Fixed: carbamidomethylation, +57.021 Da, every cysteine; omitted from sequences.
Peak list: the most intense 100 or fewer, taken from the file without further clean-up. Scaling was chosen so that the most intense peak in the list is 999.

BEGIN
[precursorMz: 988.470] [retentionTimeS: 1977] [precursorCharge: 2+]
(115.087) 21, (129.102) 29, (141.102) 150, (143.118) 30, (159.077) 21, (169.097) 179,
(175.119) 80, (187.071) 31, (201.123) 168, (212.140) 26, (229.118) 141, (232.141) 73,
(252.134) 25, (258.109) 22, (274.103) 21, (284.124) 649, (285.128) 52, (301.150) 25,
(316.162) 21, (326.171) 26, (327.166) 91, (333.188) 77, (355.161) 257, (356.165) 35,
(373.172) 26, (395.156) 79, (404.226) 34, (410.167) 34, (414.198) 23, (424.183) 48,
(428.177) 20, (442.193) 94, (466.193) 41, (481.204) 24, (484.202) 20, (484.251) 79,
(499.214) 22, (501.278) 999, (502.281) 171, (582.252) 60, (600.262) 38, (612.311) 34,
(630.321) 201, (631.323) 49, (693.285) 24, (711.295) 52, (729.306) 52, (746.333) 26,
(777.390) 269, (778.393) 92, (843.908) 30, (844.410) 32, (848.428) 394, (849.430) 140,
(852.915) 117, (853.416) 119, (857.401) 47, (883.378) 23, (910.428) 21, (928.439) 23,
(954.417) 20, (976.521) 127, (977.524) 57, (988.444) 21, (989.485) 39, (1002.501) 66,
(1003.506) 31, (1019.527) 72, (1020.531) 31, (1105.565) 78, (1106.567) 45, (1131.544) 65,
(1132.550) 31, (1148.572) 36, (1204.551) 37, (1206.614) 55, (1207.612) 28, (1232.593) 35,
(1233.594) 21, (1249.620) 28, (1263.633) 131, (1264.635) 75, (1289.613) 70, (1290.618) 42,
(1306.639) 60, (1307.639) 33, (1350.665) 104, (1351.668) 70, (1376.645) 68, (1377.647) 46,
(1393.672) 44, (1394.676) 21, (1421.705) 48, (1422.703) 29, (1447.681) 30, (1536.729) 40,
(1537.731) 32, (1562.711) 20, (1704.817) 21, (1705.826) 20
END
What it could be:
1. VEPADASGTEK(+43.01)AFEPATGR - 98%
Mods: carbamylation on K11 | Formula: C83H130N24O32 | Theoretical neutral mass: 1974.9283 Da | Share of listed intensity explained: 72% | Protein: 4-trimethylaminobutyraldehyde dehydrogenase (ALDH9A1, P49189) | Location: 20-38 | Organism: Homo sapiens | Observed mass: 1974.925 Da | Order not fixed by the main ion series: V1-E2, A4-A6
Ion assignments:
mz,ion
175.119,y1
232.141,y2
333.188,y3
404.226,y4
501.278,y5
630.321,y6
777.390,y7
848.428,y8
1019.527,y9
1148.572,y10
1249.620,y11
1306.639,y12
1393.672,y13
229.118,b2
326.171,b3
316.162,y3-NH3
484.251,y5-NH3
612.311,y6-H2O
1002.501,y9-NH3
1131.544,y10-NH3
1232.593,y11-NH3
1289.613,y12-NH3
1376.645,y13-NH3
1447.681,y14-NH3
1562.711,y15-NH3
201.123,a2
141.102,int PA-CO
159.077,int AS
169.097,int PA
187.071,int AD
258.109,int ADA
274.103,int DAS
284.124,int PAD
301.150,int EK(+43.01)
327.166,int PATG
355.161,int PADA
442.193,int PADAS
499.214,int PADASG
285.128,int PAD isotope
356.165,int PADA isotope
502.281,y5 isotope
631.323,y6 isotope
778.393,y7 isotope
849.430,y8 isotope
1003.506,y9-NH3 isotope
1020.531,y9 isotope
1132.550,y10-NH3 isotope
1233.594,y11-NH3 isotope
1290.618,y12-NH3 isotope
1307.639,y12 isotope
1377.647,y13-NH3 isotope
1394.676,y13 isotope

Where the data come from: Sample source (organism): Homo sapiens. Recorded for this sample: clinical group: histologically normal; time: adult; material: CD4+ T cells; extract: SDS-PAGE gel protein fractionation; method: gel fractionation, LTQ Orbitrap Velos; fraction: 27. The digestion used trypsin. Dissociation method: HCD.